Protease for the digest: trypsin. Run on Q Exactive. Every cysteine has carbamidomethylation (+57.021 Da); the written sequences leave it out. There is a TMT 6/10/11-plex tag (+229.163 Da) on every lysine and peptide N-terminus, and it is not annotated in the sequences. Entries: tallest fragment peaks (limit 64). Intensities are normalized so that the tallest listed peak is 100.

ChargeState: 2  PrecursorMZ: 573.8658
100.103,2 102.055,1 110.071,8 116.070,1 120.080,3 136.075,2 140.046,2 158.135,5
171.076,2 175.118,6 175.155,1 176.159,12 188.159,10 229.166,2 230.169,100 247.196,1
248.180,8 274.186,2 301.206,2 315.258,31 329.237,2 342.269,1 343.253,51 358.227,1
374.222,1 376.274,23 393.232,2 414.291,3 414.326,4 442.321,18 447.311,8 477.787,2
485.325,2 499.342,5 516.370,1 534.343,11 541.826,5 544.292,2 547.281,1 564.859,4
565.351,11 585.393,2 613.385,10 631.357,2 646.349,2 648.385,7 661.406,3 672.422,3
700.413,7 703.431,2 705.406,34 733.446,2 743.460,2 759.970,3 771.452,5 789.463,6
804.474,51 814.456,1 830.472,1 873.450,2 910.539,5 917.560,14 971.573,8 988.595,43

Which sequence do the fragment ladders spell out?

With m/z 573.8658 and charge 2+, the precursor has a neutral mass of 1145.717 Da.

Here is the y series, read from the C-terminus and starting from water plus a proton (19.018):
y1 376.274: +357.256 = K(+229.16)
y2 447.311: +71.037 = A
y3 534.343: +87.032 = S
y4 648.385: +114.042 = N
y5 705.406: +57.021 = G
y6 804.474: +99.068 = V
Last y -> MH+ (whole peptide): 342.25 = L/I with the terminal +229.16

The b series goes from the N-terminus, and its starting value is a proton (1.007):
b1 343.253: +342.246 = L/I with the terminal +229.16
b2 442.321: +99.068 = V
b3 499.342: +57.021 = G
b4 613.385: +114.043 = N
b5 700.413: +87.028 = S
b6 771.452: +71.039 = A
Subtract the last b ion from the whole peptide (MH+, less water): 357.26 = K(+229.16)

It matches IVGNSAK, which is 1145.717 Da by calculation. The steps do not tell L from I, so the letters chosen there are not shown by the ladders.

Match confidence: 0.99
Peaks accounted for: intact tag (230.169), b1 (343.253), y6 (804.474), y5 (705.406), a1 (315.258), y1 (376.274), b2 (442.321), parent-NH3++ (565.351), y3 (534.343), b4 (613.385), y2 (447.311), b5 (700.413), y4 (648.385), b3 (499.342), b6 (771.452), a2 (414.326), parent-H2O++ (564.859), a5 (672.422), y4-NH3 (631.357), a6 (743.460), a4 (585.393)